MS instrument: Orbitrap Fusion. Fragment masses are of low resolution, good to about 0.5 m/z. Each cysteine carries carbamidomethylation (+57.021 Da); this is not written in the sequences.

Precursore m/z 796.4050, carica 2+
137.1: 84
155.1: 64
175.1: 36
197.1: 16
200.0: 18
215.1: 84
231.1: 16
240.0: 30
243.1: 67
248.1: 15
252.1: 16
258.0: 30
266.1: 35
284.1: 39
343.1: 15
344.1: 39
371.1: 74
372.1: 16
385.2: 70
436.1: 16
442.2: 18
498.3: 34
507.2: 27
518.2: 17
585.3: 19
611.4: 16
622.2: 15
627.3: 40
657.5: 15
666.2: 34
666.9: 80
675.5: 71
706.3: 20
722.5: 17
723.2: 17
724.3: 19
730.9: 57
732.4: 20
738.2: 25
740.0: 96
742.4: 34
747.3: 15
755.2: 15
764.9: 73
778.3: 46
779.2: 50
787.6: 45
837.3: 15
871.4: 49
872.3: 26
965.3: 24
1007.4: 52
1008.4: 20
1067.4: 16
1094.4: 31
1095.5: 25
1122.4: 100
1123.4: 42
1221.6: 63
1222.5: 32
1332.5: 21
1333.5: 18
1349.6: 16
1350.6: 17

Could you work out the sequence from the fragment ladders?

With a charge of 2+, the precursor at m/z 796.4050 amounts to 1590.795 Da as a neutral molecule.

The y series goes from the C-terminus, and its starting value is water plus a proton (19.018):
y ion 155.1: +136.1 = a gap, not read here
y ion 284.1: +129.0 = E
y ion 385.2: +101.1 = T
y ion 498.3: +113.1 = L/I
y ion 627.3: +129.0 = E
y ion 742.4: +115.1 = D
y ion 871.4: +129.0 = E
y ion 1007.4: +136.0 = a gap, not read here
y ion 1122.4: +115.0 = D
y ion 1221.6: +99.2 = V
y ion 1349.6: +128.0 = K/Q
Going from the last y ion to the whole peptide (MH+): 242.2 = tentatively E + L/I, or K/Q + N, order unknown

b series read N-terminus first; origin at a proton (1.007):
b2 243.1: +242.1 = tentatively E + L/I, or K/Q + N, order unknown
b3 371.1: +128.0 = K/Q
b5 585.3: +214.2 = tentatively D + V, or L/I + T, order unknown
b ion 965.3: +380.0 = a gap, not read here
b ion 1094.4: +129.1 = E

That gives [gap 242.1](K/Q)VD[gap 136.0]EDELTE[gap 136.1]; these steps do not settle the rest. Each L may be isoleucine.

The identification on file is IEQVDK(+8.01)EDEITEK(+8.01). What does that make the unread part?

Gap 242.1 -> IE (242.127)
Gap 136.0 -> K(+8.01) (136.109)
Gap 136.1 -> K(+8.01) (136.109)
Calculated mass 1590.796 Da; observed 1590.795 Da.

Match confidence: 99%
Fragment ions: y(1)-H2O (137.1), y(1) (155.1), a(2) (215.1), b(2) (243.1), y(2) (284.1), a(3) (343.1), b(3) (371.1), b(3) 13C (372.1), y(3) (385.2), y(7)²⁺ (436.1), a(4) (442.2), y(4) (498.3), b(5) (585.3), y(10)²⁺ (611.4), y(5) (627.3), y(11)²⁺ (675.5), y(6)-H2O (724.3), y(12)²⁺ (740.0), y(6) (742.4), prec-H2O²⁺ (787.6), y(7) (871.4), y(7) 13C (872.3), b(8) (965.3), y(8) (1007.4), y(8) 13C (1008.4), b(9) (1094.4), b(9) 13C (1095.5), y(9) (1122.4), y(9) 13C (1123.4), y(10) (1221.6), y(10) 13C (1222.5), y(11)-NH3 (1332.5), y(11)-NH3 13C (1333.5), y(11) (1349.6), y(11) 13C (1350.6)